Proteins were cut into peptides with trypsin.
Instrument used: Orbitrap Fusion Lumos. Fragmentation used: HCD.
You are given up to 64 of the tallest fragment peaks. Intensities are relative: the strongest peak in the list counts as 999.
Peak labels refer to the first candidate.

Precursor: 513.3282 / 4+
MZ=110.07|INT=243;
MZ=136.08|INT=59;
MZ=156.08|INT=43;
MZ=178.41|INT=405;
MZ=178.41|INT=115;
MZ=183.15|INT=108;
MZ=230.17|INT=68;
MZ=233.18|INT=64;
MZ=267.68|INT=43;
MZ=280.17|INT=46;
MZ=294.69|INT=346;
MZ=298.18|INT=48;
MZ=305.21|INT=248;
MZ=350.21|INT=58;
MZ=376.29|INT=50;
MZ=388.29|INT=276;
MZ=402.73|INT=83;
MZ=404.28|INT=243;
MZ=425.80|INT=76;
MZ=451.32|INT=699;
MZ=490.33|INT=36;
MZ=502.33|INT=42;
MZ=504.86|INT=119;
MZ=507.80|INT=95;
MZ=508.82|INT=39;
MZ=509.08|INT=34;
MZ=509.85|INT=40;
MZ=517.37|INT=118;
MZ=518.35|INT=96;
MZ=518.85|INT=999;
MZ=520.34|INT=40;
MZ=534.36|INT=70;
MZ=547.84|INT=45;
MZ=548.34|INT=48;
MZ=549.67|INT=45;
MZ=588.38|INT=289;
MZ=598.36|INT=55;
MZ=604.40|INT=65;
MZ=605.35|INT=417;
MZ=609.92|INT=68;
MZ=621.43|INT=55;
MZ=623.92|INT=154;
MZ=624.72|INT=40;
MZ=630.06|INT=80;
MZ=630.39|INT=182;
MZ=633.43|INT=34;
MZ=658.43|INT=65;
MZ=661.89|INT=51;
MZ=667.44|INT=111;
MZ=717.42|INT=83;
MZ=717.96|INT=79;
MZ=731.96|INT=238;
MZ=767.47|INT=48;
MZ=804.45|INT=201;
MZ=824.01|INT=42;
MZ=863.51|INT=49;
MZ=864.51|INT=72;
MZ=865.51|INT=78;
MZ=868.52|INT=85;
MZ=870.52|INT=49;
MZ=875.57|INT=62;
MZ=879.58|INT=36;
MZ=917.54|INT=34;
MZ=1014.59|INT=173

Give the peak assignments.
y1 451.32
y2 588.38
y2^2 294.69
y3 717.42
y4 804.45
y4^2 402.73
y5 917.54
y6 1014.59
y6^2 507.80
y8^2 767.47
y9^2 824.01
y9^3 549.67
b1 404.28
b2 517.37
b3 604.40
b4^2 518.85
b6^2 623.92
b7^2 667.44
b8^2 731.96
y3-18^2 350.21
b4-18^2 509.85
b7-18^2 658.43
a1 376.29
precursor-18^4 508.82
precursor-17^4 509.08
internal-PIS-18 280.17
internal-PIS 298.18
internal-SK[TMTpro]-18 502.33
internal-SK[TMTpro] 520.34
internal-ISK[TMTpro] 633.43
imm. H 110.07
cleaved tag 305.21

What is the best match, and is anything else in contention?
[TMTpro]-VISK[TMTpro]PISEHK[TMTpro], 0.99

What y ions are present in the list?
y1, y2, y3, y4, y5, y6, y8 and y9.

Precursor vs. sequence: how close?
The theoretical value, m/z 513.3265, yields a relative error of +3.4 ppm.

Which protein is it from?
NAD-dependent malic enzyme, mitochondrial (ME2, P23368), residues 297 to 306.

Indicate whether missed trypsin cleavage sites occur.
No.